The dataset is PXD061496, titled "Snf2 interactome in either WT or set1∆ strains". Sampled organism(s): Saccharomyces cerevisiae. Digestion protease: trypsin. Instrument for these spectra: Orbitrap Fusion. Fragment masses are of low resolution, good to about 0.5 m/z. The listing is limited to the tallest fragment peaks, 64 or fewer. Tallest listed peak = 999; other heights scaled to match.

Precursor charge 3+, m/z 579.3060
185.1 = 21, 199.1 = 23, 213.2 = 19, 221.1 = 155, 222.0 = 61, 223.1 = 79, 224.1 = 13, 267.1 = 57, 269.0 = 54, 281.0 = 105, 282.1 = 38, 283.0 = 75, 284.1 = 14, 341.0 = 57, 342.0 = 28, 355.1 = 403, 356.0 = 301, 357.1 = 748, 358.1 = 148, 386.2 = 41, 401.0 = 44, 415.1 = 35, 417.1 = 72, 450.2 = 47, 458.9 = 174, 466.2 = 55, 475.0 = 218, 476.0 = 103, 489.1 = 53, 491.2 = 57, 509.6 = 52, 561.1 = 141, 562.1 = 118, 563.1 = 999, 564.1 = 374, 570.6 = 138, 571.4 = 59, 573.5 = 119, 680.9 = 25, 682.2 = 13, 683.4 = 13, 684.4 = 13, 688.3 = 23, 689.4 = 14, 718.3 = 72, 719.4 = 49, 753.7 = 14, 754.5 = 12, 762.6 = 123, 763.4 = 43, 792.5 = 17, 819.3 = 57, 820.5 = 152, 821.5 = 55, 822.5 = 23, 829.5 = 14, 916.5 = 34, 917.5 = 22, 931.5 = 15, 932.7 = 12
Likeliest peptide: VIYH(+57.02)LHPTFANPNR (fair, 80%); or VIYHLH(+57.02)PTFANPNR (speculative, 5%)
Peak identities, taking the likeliest candidate: {"y3": 386.2, "y8^2+": 458.9, "b4": 570.6, "precursor-H2O^3+": 573.5, "y11^2+": 680.9, "y6": 718.3, "y12^2+": 762.6, "b6": 820.5, "b6 M+1": 821.5, "y8": 916.5}